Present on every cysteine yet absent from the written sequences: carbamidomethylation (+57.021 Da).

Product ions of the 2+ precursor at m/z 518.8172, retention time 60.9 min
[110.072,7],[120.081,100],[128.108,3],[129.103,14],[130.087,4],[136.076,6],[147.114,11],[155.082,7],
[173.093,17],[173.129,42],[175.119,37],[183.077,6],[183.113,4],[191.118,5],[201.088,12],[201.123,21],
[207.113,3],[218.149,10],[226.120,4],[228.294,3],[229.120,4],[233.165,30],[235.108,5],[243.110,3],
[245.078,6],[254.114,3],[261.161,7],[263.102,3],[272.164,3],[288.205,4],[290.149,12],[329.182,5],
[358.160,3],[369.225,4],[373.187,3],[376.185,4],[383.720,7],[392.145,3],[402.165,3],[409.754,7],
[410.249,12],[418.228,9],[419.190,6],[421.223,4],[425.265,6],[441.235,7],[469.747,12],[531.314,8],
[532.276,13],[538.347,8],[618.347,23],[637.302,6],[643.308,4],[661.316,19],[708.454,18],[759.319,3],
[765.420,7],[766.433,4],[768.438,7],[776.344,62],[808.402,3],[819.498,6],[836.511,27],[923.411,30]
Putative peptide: TVQGLLHIR - confident
Modified residues: none; Theoretical neutral mass: 1035.6189 Da; Backbone bonds with an ion: 6 of 8; Protein: Alpha-N-acetylglucosaminidase (A0A8R2HRE7); Protein's organism: Bombyx mori; Precursor neutral mass: 1035.620 Da; Order taken from the database: T1-V2, G4-L5
Marked peaks:
a2	173.129
y1	175.119
y7	836.511
b2	201.123
y6	708.454
y7-NH3^2	410.249
y4	538.347
imm H	110.072
y4-NH3^2	261.161
y3	425.265
b3	329.182
y2	288.205
b2-H2O	183.113
Likely co-fragmented peptide: EAAFSLAEAK, 2+, precursor 518.77. Ions: y1 147.114, b2 201.088, y2 218.149, y4 418.228, b4 419.190, y5 531.314, y6 618.347, y7 765.420

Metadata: The sample was taken from Bombyx mori. The sample: material: whole animal; time: pupa, day 3 post-pupation; stage: pupa. The protein sample was treated with trypsin for digestion. The instrument in this experiment was Orbitrap Exploris 480; ions were fragmented by HCD.